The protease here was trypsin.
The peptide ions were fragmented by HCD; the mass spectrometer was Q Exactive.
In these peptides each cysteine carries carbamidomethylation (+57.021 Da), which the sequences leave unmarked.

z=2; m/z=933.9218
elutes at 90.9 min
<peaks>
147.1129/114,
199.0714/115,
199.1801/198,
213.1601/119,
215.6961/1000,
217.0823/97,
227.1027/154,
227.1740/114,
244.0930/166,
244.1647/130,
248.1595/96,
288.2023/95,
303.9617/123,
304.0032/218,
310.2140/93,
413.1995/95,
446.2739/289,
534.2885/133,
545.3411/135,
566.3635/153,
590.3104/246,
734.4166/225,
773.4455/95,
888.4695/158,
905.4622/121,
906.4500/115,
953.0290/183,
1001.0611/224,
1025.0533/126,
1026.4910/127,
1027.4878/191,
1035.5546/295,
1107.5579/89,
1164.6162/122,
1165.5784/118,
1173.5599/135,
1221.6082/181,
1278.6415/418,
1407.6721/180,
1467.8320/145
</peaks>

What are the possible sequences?
1. ENSEEGGEFDDLVSALR (prob. 0.99)

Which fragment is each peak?
b2 244.0930 | y2 288.2023 | y4 446.2739 | y5 545.3411 | y7 773.4455 | y8 888.4695 | y9 1035.5546 | y11 1221.6082 | y12 1278.6415 | y13 1407.6721